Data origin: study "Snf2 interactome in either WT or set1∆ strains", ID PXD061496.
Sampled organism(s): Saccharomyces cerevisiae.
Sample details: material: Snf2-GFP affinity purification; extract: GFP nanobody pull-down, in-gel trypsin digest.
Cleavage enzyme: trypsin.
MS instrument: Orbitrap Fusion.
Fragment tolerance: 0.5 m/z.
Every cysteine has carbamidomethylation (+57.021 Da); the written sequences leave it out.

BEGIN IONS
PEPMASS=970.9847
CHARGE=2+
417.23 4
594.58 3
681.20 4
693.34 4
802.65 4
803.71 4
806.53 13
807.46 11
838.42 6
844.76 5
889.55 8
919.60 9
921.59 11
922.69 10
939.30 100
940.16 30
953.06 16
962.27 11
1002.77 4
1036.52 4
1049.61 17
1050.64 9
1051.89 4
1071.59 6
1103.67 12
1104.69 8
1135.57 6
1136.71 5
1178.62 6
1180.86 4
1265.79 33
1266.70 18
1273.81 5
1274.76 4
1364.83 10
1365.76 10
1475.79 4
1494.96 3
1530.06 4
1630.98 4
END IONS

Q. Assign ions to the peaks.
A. 417.23 [y3], 693.34 [y5], 806.53 [y6], 921.59 [y7], 1049.61 [y8], 1178.62 [y9], 1265.79 [y10], 1364.83 [y11], 803.71 [y13^2+], 1135.57 [b10], 1475.79 [y12-NH3], 962.27 [p-H2O^2+], 1050.64 [y8 isotope], 1136.71 [b10 isotope], 1266.70 [y10 isotope], 1365.76 [y11 isotope]

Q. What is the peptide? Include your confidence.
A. STM(ox)LQVSEKDLFELER - 0.99

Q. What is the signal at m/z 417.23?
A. The annotation at m/z 417.23 is y3, which stands for the last 3 residues (LER), charge 1+.

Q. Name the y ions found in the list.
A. y3, y5, y6, y7, y8, y9, y10, y11 and y13.